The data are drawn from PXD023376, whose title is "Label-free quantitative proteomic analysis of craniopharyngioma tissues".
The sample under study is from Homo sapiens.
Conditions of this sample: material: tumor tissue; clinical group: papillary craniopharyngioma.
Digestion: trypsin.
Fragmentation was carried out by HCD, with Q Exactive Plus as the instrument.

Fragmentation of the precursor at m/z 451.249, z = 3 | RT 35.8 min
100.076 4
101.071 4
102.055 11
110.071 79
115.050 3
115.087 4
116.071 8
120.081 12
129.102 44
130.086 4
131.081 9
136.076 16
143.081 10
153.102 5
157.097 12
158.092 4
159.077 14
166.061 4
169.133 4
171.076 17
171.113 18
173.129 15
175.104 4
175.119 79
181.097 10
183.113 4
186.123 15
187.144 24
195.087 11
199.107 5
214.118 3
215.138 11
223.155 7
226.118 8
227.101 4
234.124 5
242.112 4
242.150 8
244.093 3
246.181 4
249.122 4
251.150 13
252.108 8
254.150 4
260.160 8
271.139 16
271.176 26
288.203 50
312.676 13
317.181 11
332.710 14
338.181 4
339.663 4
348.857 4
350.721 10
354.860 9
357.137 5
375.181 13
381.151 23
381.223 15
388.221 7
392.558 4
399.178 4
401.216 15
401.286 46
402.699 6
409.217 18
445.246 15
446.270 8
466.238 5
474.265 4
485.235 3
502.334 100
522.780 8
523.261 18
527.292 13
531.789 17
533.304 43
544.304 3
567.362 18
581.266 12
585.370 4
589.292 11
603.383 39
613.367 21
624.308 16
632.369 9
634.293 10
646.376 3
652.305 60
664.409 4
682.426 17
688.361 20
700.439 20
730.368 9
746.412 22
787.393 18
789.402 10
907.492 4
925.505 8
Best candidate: ASLHGGEPTTIIR (99%)
Mods: none; Formula: C58H98N18O19; Calculated monoisotopic mass: 1350.7256 Da; Protein: Nidogen-1 (NID1, P14543); Measured neutral mass: 1350.725 Da; Residues the ladder does not order: A1-S2, L3-H4
Assigned peaks: 502.334 [y4] | 110.071 [immonium H] | 175.119 [y1] | 652.305 [b7] | 288.203 [y2] | 401.286 [y3] | 603.383 [y5] | 271.176 [y2-NH3] | 187.144 [int TI-CO] | 381.151 [int HGGE] | 700.439 [y6] | 523.261 [b6] | 409.217 [b4] | 171.113 [int PT-CO] | 682.426 [y6-H2O] | 531.789 [y10-H2O^2+] | 624.308 [a7] | 381.223 [a4] | 445.246 [parent-H2O^3+] | 159.077 [b2] | 251.150 [int LH] | 375.181 [b8^2+] | 195.087 [int HG] | 102.055 [immonium E] | 215.138 [int TI] | 634.293 [b7-H2O] | 350.721 [y6^2+] | 181.097 [int PT-H2O] | 131.081 [a2] | 925.505 [y9-H2O] | 252.108 [int HGG] | 223.155 [int LH-CO] | 199.107 [int PT] | 466.238 [b5] | 158.092 [y1-NH3] | 338.181 [int SLH] | 254.150 [b3-H2O] | 585.370 [y5-H2O] | 227.101 [int EP] | 115.050 [int GG] | 244.093 [int GGE]